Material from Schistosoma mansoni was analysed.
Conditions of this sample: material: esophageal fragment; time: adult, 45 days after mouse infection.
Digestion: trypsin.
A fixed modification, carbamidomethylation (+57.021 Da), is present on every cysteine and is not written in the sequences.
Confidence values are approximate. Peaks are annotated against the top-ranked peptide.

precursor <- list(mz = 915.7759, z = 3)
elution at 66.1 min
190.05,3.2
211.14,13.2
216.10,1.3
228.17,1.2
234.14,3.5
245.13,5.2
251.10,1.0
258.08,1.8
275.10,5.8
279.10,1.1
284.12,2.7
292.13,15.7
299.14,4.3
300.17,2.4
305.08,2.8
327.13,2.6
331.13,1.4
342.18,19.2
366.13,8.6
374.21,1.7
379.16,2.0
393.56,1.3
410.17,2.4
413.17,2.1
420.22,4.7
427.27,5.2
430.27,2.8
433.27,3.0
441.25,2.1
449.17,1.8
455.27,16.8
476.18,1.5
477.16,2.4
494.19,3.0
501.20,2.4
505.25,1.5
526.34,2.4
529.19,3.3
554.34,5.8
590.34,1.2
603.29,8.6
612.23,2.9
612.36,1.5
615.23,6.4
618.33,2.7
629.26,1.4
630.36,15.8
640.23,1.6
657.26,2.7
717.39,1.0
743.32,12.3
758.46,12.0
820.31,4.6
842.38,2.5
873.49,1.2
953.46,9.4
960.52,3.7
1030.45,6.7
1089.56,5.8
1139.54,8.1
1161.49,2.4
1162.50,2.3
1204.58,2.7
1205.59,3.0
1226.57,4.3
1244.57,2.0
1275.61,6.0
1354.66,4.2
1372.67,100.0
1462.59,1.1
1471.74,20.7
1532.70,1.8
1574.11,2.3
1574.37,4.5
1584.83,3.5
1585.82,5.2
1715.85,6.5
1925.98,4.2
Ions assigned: 211.14 (PI internal), 216.10 (QS internal), 234.14 (y2+), 245.13 (IM internal), 251.10 (DY-CO internal), 275.10 (b2-NH3+), 279.10 (DY internal), 284.12 (PAD internal), 292.13 (b2+), 299.14 (YY-CO internal), 300.17 (IW internal), 327.13 (YY internal), 331.13 (QSD internal), 342.18 (PIM internal), 366.13 (SDY internal), 374.21 (YPI internal), 379.16 (b3+), 413.17 (PADE internal), 420.22 (y3+), 441.25 (MIVP internal), 455.27 (PIMI internal), 476.18 (b4-H2O+), 477.16 (b4-NH3+), 494.19 (b4+), 505.25 (YPIM internal), 529.19 (SDYY internal), 554.34 (PIMIV internal), 612.36 (y5-H2O+), 615.23 (PADESD internal), 629.26 (a5+), 630.36 (y5+), 640.23 (b5-NH3+), 657.26 (b5+), 758.46 (y6+), 820.31 (b6+), 873.49 (y7+), 960.52 (y8+), 1030.45 (b8+), 1089.56 (y9+), 1161.49 (b9+), 1204.58 (y10+), 1205.59 (y10+ isotope), 1275.61 (y11+), 1354.66 (y12-H2O+), 1372.67 (y12+), 1471.74 (y13+), 1584.83 (y14+), 1585.82 (y14+ isotope), 1715.85 (y15+), 1925.98 (y17+)
Suggested sequence: YQSDYYPIMIVPADESDKPIWSK 99%
Error: +0.5 ppm
Bond coverage: 18 of 22
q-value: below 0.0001
Neutral mass: 2744.306 Da
Residues whose order the peaks leave open: Y1-Q2, P7-I8, P19-I20, S22-K23